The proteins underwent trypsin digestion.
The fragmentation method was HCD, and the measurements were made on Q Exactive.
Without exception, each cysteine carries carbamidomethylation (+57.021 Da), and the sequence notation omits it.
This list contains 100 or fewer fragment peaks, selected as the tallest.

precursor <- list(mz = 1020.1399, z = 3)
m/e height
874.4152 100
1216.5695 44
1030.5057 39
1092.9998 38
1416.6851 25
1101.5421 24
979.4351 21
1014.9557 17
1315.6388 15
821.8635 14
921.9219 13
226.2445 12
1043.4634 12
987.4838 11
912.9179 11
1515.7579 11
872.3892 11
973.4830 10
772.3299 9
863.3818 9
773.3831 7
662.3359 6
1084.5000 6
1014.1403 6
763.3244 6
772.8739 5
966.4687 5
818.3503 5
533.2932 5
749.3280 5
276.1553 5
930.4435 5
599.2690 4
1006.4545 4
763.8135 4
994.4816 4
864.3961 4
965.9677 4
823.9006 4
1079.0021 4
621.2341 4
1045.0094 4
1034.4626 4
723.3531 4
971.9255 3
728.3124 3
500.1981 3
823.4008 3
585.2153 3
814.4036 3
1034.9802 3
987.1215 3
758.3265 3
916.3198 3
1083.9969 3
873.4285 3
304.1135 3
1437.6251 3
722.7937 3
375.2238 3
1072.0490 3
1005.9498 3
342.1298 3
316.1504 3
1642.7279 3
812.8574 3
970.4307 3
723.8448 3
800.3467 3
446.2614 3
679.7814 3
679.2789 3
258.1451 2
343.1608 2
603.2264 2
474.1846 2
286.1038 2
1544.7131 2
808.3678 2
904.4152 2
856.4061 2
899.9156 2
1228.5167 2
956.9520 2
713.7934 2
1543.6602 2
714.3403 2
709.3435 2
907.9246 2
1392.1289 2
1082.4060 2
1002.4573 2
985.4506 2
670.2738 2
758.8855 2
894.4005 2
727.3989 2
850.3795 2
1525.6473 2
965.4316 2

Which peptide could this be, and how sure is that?
STDSTEKS[+79.9663]PSKESVVTVDAGVPDESAVEK
Conf.: 98%

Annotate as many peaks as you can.
258.1451 -> y2-H2O; 276.1553 -> y2; 286.1038 -> b3-H2O; 304.1135 -> b3; 316.1504 -> internal ESV; 342.1298 -> internal PDE; 343.1608 -> internal VDAG; 375.2238 -> y3; 446.2614 -> y4; 474.1846 -> b5-H2O; 500.1981 -> internal PDESA; 533.2932 -> y5; 599.2690 -> internal PDESAV; 603.2264 -> b6-H2O; 621.2341 -> b6; 662.3359 -> y6; 670.2738 -> b12-H2O++; 679.2789 -> b12++; 679.7814 -> b12++ iso1; 713.7934 -> b13-H2O++; 722.7937 -> b13++; 749.3280 -> b7; 763.3244 -> b14-H2O++; 763.8135 -> b14-NH3++; 772.3299 -> b14++; 772.8739 -> b15-H3PO4++; 812.8574 -> b15-H2O++; 818.3503 -> b8-H3PO4; 821.8635 -> b15++; 823.4008 -> b16-H3PO4++; 823.9006 -> b16-H3PO4++ iso1; 856.4061 -> y8-H2O; 863.3818 -> b16-H2O++; 872.3892 -> b16++; 874.4152 -> y8; 912.9179 -> b17-H2O++; 921.9219 -> b17++; 930.4435 -> b18-H3PO4++; 965.9677 -> b19-H3PO4++; 966.4687 -> b19-H3PO4++ iso1; 970.4307 -> b18-H2O++; 973.4830 -> y9; 979.4351 -> b18++; 987.4838 -> prec-H3PO4+++; 994.4816 -> b20-H3PO4++; 1005.9498 -> b19-H2O++; 1006.4545 -> b19-H2O++ iso1; 1014.1403 -> prec-H2O+++; 1014.9557 -> b19++; 1030.5057 -> y10; 1034.4626 -> b20-H2O++; 1043.4634 -> b20++; 1072.0490 -> y21++; 1082.4060 -> b10-H2O; 1083.9969 -> b21-H2O++; 1084.5000 -> b21-H2O++ iso1; 1092.9998 -> b21++; 1101.5421 -> y11; 1216.5695 -> y12; 1228.5167 -> b11; 1315.6388 -> y13; 1392.1289 -> b27++; 1416.6851 -> y14; 1515.7579 -> y15; 1525.6473 -> b14-H2O; 1543.6602 -> b14; 1642.7279 -> b15

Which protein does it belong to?
Uncharacterized protein At2g22400 (At2g22400, Q9SJZ4), residues 526 to 554; the same sequence is also encoded elsewhere (other genes: 4).

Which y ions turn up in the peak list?
y2, y3, y4, y5, y6, y8, y9, y10, y11, y12, y13, y14, y15 and y21.